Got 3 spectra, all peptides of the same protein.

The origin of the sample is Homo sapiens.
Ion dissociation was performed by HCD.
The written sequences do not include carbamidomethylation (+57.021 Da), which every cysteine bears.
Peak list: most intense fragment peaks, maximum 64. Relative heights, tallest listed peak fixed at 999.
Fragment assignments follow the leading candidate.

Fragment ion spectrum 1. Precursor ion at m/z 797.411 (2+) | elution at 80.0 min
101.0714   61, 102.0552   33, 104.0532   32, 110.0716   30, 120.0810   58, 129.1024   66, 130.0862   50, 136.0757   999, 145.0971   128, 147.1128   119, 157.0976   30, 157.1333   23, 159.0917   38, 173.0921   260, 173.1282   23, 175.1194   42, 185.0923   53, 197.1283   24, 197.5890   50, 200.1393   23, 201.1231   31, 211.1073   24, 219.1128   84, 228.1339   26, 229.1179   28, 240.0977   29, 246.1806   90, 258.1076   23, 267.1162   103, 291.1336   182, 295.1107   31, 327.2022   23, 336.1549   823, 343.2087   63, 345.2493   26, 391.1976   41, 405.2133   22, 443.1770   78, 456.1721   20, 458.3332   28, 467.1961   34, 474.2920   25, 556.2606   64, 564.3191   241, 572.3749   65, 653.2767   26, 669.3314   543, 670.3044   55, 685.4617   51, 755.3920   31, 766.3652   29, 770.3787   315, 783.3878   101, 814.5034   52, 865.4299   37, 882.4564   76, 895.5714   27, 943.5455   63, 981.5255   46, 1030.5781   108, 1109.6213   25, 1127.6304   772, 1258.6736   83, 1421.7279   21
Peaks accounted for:
mz,ion
147.1128,y(1) +K
246.1806,y(2) +V
345.2493,y(3) +V
458.3332,y(4) +L
572.3749,y(5) +N
685.4617,y(6) +I
814.5034,y(7) +E
943.5455,y(8) +E
1030.5781,y(9) +S
1127.6304,y(10) +P
564.3191,y(10)(2+)
1258.6736,y(11) +M
1421.7279,y(12) +Y
173.0921,b(2) +TA
336.1549,b(3) +Y
467.1961,b(4) +M
129.1024,y(1)-18
130.0862,y(1)-17
1109.6213,y(10)-18
145.0971,a(2)
157.0976,PS-28 internal
185.0923,PS internal
200.1393,IN-28 internal
228.1339,IN internal
267.1162,YM-28 internal
295.1107,YM internal
327.2022,NLV internal
443.1770,PSEE internal
556.2606,PSEEI internal
670.3044,PSEEIN internal
102.0552,immonium E
104.0532,immonium M
136.0757,immonium Y
Ranking:
1. TAYMPSEEINLVVK | 0.99

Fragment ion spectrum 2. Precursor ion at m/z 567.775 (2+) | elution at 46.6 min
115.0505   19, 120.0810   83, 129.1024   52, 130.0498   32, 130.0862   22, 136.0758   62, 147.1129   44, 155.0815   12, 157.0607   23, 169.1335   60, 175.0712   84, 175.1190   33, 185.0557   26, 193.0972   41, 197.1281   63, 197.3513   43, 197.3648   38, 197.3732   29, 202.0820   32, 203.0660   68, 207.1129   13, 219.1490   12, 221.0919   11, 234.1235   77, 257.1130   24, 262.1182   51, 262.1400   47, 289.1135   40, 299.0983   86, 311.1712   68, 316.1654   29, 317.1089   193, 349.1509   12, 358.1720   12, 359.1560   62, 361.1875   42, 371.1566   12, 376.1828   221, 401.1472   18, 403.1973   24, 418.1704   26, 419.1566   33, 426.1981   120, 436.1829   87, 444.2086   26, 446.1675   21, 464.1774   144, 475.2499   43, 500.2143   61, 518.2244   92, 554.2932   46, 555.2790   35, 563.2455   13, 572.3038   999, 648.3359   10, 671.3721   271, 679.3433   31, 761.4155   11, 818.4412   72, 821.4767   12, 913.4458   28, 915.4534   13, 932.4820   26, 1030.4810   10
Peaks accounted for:
mz,ion
147.1129,y(1) +K
262.1400,y(2) +D
376.1828,y(3) +N
475.2499,y(4) +V
572.3038,y(5) +P
671.3721,y(6) +V
818.4412,y(7) +F
932.4820,y(8) +N
203.0660,b(2) +DS
317.1089,b(3) +N
464.1774,b(4) +F
563.2455,b(5) +V
129.1024,y(1)-18
130.0862,y(1)-17
358.1720,y(3)-18
359.1560,y(3)-17
554.2932,y(5)-18
555.2790,y(5)-17
915.4534,y(8)-17
185.0557,b(2)-18
299.0983,b(3)-18
446.1675,b(4)-18
175.0712,a(2)
289.1135,a(3)
436.1829,a(4)
169.1335,VP-28 internal
197.1281,VP internal
202.0820,SN internal
234.1235,NF-28 internal
262.1182,NF internal
311.1712,PVN internal
349.1509,SNF internal
361.1875,NFV internal
426.1981,PVND internal
120.0810,immonium F
Ranking:
1. DSNFVPVNDK | 0.99

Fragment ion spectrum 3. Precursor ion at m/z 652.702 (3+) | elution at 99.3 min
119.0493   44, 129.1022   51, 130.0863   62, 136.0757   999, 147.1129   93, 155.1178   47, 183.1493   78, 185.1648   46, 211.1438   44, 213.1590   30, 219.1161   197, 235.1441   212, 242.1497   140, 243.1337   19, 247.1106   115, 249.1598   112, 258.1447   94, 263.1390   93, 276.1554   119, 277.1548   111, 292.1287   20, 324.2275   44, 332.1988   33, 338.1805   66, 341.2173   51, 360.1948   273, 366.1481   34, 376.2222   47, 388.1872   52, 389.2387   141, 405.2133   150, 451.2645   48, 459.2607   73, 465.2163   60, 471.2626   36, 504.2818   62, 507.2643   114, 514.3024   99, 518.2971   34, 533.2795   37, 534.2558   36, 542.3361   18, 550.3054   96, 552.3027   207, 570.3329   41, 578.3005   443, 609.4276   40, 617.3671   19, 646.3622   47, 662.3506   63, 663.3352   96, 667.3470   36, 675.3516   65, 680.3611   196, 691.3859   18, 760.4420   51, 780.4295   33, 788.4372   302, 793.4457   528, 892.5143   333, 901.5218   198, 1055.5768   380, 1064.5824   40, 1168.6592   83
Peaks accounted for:
mz,ion
147.1129,y(1) +K
276.1554,y(2) +E
389.2387,y(3) +L
552.3027,y(4) +Y
680.3611,y(5) +Q
793.4457,y(6) +L
892.5143,y(7) +V
1055.5768,y(8) +Y
1168.6592,y(9) +I
247.1106,b(2) +M[+15.9949]V
360.1948,b(3) +L
507.2643,b(4) +F
578.3005,b(5) +A
675.3516,b(6) +P
788.4372,b(7) +I
901.5218,b(8) +I
1064.5824,b(9) +Y
129.1022,y(1)-18
130.0863,y(1)-17
258.1447,y(2)-18
662.3506,y(5)-18
663.3352,y(5)-17
514.3024,b(5)-64
219.1161,a(2)
332.1988,a(3)
550.3054,a(5)
760.4420,a(7)
183.1493,PI-28 internal
185.1648,VL-28 internal
211.1438,PI internal
213.1590,VL internal
235.1441,YV-28 internal
242.1497,LQ internal
243.1337,LE internal
249.1598,IY-28 internal
263.1390,YV internal
277.1548,IY internal
292.1287,QY internal
324.2275,PII internal
341.2173,VLQ internal
376.2222,IYV internal
405.2133,LQY internal
504.2818,YVLQ internal
518.2971,LQYL internal
534.2558,QYLE internal
136.0757,immonium Y
Ranking:
1. M[+15.9949]VLFAPIIYVLQYLEK | 0.99

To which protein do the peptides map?
Alpha-2-macroglobulin-like protein 1 (A2ML1, A8K2U0).

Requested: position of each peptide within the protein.
DSNFVPVNDK (145-154), MVLFAPIIYVLQYLEK (975-990), TAYMPSEEINLVVK (1254-1267).

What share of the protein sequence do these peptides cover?
Of 1454 residues, they cover 40 (3%).